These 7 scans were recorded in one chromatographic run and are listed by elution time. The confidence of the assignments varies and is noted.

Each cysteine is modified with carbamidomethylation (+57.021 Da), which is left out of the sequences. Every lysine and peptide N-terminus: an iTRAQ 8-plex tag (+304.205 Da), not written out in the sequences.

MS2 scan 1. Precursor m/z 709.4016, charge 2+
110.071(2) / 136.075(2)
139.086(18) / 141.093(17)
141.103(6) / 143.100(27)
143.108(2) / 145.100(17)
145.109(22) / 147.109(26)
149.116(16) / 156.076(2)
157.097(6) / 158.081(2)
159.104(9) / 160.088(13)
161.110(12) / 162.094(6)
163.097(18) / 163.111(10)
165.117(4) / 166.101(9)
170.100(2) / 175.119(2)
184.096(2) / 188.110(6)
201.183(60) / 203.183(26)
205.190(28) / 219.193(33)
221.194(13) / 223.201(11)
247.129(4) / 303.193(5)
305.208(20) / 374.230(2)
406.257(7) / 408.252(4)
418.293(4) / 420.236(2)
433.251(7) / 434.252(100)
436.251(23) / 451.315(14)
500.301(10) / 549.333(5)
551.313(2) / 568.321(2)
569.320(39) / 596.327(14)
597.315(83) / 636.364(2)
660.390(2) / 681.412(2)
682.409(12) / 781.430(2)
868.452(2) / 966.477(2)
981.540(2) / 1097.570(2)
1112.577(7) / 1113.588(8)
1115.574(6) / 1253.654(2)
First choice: none found

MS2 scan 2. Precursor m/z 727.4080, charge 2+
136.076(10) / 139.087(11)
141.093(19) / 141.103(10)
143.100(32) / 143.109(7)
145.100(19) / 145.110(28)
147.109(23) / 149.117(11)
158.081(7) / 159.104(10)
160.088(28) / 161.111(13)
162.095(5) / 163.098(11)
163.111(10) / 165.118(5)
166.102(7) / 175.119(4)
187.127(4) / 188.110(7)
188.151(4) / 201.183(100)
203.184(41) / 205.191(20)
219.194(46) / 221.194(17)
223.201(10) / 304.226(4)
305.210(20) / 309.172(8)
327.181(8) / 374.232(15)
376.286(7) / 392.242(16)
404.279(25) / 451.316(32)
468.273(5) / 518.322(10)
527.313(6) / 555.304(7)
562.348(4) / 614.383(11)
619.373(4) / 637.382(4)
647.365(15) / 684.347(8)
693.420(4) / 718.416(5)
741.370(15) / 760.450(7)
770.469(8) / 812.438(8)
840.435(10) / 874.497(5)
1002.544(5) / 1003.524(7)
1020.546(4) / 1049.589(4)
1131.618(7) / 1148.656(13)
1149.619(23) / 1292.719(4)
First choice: SYQ[+0.9840]GVYK
Confidence: 0.99
Monoisotopic mass: 1452.8074 Da
Bonds covered: 6 of 6
Source protein: Protein GrpE (grpE, B0JN66)
Species: Microcystis aeruginosa
Assignments: 451.316 is y1, 614.383 is y2, 770.469 is y4, 392.242 is b1, 555.304 is b2, 684.347 is b3, 741.370 is b4, 840.435 is b5, 527.313 is a2, 812.438 is a5, 136.076 is Y immonium, 305.210 is intact tag

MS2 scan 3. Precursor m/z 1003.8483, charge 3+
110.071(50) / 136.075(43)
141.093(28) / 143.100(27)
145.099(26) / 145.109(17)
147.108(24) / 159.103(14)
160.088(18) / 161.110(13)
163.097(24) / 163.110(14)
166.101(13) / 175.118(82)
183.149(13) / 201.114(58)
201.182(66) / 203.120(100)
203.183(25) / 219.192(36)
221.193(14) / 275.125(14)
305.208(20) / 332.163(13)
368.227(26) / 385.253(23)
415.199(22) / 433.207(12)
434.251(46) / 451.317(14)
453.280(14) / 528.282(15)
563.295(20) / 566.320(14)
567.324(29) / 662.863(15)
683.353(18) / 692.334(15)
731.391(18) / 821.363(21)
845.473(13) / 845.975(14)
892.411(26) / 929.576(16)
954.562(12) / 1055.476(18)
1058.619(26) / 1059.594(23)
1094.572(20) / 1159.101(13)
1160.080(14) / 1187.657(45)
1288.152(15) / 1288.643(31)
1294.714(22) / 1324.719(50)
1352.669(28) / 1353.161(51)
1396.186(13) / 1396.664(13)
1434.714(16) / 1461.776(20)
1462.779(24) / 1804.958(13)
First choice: EEEEAYYTPAARPENQLGTGIPLR isolated at M+1
Confidence: 0.75
Other contenders: something else (0.25)
Assignments: 175.118 is y1, 385.253 is y3, 954.562 is y9, 1294.714 is y12, 845.473 is y16 2+, 1094.572 is y20 2+, 1159.101 is y21 2+, 1288.152 is y23 2+, 434.251 is b1, 563.295 is b2, 692.334 is b3, 821.363 is b4, 892.411 is b5, 1055.476 is b6, 368.227 is y3-NH3, 1352.669 is b22-NH3 2+, 433.207 is int. YTPA, 136.075 is Y immonium, 305.208 is intact tag, 845.975 is y16 2+ isotope, 1288.643 is y23 2+ isotope, 1353.161 is b22-NH3 2+ isotope

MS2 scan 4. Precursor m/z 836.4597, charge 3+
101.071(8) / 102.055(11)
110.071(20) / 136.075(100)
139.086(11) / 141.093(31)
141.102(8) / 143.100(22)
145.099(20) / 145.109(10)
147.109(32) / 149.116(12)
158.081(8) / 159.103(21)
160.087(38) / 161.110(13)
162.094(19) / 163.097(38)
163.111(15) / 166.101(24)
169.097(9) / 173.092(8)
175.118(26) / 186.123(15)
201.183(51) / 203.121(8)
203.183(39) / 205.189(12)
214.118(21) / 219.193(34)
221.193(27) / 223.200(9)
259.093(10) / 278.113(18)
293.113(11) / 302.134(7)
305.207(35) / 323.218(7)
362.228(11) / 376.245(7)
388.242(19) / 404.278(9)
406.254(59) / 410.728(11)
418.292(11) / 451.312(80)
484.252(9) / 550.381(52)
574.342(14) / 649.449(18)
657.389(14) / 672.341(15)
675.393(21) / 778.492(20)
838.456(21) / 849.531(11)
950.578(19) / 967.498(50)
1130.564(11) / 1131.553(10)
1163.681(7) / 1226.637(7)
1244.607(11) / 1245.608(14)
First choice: TPATYEYNVNVTAEVVK isolated at M+1
Confidence: 0.98
Monoisotopic mass: 2505.3576 Da
Bonds covered: 14 of 16
Source protein: Fructose-1,6-bisphosphate aldolase (fbaA, B0JLP5)
Species: Microcystis aeruginosa
Assignments: 451.312 is y1, 550.381 is y2, 649.449 is y3, 778.492 is y4, 849.531 is y5, 950.578 is y6, 1163.681 is y8, 406.254 is b1, 574.342 is b3, 675.393 is b4, 838.456 is b5, 967.498 is b6, 1130.564 is b7, 1244.607 is b8, 657.389 is b4-H2O, 302.134 is int. TAE, 102.055 is E immonium, 136.075 is Y immonium, 1245.608 is b8 isotope

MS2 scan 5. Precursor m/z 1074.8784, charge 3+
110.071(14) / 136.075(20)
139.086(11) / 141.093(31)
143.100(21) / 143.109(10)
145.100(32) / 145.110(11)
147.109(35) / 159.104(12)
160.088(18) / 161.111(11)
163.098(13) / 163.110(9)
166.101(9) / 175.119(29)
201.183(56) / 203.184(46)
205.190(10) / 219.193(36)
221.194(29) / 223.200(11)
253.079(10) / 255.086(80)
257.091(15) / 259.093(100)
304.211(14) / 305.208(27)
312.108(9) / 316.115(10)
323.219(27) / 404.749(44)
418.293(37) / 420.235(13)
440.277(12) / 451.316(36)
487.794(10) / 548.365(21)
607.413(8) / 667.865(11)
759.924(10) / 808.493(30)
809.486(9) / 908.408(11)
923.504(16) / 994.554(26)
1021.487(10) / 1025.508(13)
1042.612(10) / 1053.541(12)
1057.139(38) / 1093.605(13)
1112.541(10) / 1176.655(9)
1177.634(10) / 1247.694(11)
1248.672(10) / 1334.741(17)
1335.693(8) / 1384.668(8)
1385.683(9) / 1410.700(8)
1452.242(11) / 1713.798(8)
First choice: DFAISRPGGDFPSNEIPDDSLNRIQR isolated at M+2
Confidence: 0.50
Other contenders: EYRTYFHLGNSWGVNESTAYRIVR (0.15); DFAISRPGGDFPSN[+0.9840]EIPDDSLNRIQR isolated at M+1 (0.05); something else (0.30)
Assignments for the first candidate: 175.119 is y1, 420.235 is b1, 994.554 is b6

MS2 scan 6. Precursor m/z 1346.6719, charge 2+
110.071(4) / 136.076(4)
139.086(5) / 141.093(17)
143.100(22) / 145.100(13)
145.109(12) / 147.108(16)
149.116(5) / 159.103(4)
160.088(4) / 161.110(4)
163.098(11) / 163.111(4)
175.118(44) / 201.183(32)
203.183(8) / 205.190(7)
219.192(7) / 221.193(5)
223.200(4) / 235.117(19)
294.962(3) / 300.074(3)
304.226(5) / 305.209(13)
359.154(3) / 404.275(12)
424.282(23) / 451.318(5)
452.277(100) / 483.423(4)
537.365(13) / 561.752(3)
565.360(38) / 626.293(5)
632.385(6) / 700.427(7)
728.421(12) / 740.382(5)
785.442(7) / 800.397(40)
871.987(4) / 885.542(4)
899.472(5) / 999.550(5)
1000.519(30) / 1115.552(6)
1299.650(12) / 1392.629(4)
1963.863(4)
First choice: FLYGVDDYDALDTVPHYLDR isolated at M+1
Confidence: 0.99
Monoisotopic mass: 2690.3171 Da
Bonds covered: 11 of 19
Source protein: Lysine--tRNA ligase (lysS, B0JIK2)
Species: Microcystis aeruginosa
Assignments: 175.118 is y1, 800.397 is y6, 899.472 is y7, 1000.519 is y8, 1115.552 is y9, 1299.650 is y11, 1963.863 is y17, 452.277 is b1, 565.360 is b2, 728.421 is b3, 785.442 is b4, 999.550 is b6, 1392.629 is b9, 424.282 is a1, 537.365 is a2, 700.427 is a3, 235.117 is int. PH, 110.071 is H immonium, 136.076 is Y immonium, 305.209 is intact tag

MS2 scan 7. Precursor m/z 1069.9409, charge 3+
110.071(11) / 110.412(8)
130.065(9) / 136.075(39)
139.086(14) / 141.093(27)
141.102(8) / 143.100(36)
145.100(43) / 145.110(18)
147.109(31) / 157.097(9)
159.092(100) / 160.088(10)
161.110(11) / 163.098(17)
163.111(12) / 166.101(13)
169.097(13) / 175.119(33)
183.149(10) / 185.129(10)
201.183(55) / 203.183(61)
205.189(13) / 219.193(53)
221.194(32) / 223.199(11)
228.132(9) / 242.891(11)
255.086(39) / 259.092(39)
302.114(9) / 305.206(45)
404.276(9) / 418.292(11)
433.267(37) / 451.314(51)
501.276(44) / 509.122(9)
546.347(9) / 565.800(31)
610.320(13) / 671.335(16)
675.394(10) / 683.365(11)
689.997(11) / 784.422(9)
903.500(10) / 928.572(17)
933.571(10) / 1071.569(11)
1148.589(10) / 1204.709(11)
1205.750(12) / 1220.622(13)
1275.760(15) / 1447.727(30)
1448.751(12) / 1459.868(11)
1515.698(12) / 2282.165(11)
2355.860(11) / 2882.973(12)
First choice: QLELDSTGAIDWLALATAVKPQTR isolated at M+2
Confidence: 0.90
Monoisotopic mass: 3204.7968 Da
Bonds covered: 12 of 23
Source protein: Aluminum resistance protein-like (MAE_50340, B0JWW9)
Species: Microcystis aeruginosa
Assignments: 175.119 is y1, 501.276 is y4, 933.571 is y5, 1204.709 is y8, 1275.760 is y9, 1459.868 is y11, 433.267 is b1, 546.347 is b2, 675.394 is b3, 903.500 is b5, 1148.589 is b8, 1447.727 is b11, 159.092 is W immonium

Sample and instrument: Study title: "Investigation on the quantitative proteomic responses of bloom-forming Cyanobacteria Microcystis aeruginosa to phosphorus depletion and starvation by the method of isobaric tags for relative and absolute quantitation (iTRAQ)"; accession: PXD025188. Species: Microcystis aeruginosa. Recorded for this sample: strain: FACHB-905; material: cells; medium: BG-11 with varied phosphorus; time: 7 days; mixed conditions: phosphorus 5.4 mg/L (2 replicates), 0.054 mg/L (3 replicates), 0 mg/L (3 replicates); fraction: SCX fraction 9. Proteins were digested with trypsin. How were the spectra acquired? On Q Exactive HF, using HCD.